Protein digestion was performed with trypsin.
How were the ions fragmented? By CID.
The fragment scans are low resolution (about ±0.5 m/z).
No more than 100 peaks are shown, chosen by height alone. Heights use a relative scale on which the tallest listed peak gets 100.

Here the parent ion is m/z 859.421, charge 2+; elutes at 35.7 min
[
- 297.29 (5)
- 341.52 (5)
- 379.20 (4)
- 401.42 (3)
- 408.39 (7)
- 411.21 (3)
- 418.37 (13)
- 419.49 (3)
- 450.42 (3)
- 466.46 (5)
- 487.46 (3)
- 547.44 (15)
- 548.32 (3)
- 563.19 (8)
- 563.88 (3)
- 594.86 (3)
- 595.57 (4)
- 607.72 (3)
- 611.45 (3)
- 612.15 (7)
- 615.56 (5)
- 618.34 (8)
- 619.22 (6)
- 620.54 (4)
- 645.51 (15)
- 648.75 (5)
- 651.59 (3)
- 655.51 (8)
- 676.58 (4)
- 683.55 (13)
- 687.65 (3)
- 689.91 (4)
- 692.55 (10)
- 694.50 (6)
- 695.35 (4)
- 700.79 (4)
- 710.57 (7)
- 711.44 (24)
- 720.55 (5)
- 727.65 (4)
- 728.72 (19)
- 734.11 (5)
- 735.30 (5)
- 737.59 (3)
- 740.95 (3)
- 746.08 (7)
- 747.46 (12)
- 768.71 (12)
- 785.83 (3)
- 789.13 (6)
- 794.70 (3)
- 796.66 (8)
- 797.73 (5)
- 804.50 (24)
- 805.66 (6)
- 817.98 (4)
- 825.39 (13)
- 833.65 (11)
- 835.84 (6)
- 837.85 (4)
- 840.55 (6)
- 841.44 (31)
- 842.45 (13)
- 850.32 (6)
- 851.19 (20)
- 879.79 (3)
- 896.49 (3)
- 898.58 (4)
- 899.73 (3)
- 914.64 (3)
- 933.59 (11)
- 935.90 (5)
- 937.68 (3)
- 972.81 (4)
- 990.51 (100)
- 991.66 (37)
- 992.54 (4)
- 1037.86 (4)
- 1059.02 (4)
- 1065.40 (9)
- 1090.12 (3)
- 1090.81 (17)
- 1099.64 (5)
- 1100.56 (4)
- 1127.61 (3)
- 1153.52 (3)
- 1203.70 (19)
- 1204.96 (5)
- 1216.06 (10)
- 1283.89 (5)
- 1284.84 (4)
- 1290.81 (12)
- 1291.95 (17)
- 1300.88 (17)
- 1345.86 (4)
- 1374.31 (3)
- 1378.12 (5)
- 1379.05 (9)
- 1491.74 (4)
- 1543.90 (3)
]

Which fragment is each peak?
418.37 -> y4; 547.44 -> y5 +E; 618.34 -> y6 +A; 747.46 -> y7 +E; 804.50 -> y8 +G; 933.59 -> y9 +E; 990.51 -> y10 +G; 1203.70 -> y12 +NV; 1290.81 -> y13 +S; 728.72 -> b7; 914.64 -> b9 +GE; 1543.90 -> b16; 401.42 -> y4-NH3; 611.45 -> b6-H2O; 710.57 -> b7-H2O; 711.44 -> b7-NH3; 896.49 -> b9-H2O; 487.46 -> a5; 419.49 -> y4 isotope; 548.32 -> y5 isotope; 805.66 -> y8 isotope; 991.66 -> y10 isotope

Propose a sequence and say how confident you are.
LNLSSNVGEGEAEGSVR
Estimated probability: 99%

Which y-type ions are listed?
y4, y5, y6, y7, y8, y9, y10, y12 and y13.

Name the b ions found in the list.
b7, b9 and b16.

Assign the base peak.
For m/z 990.51, the assignment is y10: the last 10 residues (GEGEAEGSVR), charge 1+.

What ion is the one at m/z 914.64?
The signal at m/z 914.64 corresponds to b9, namely the first 9 residues (LNLSSNVGE), charge 1+.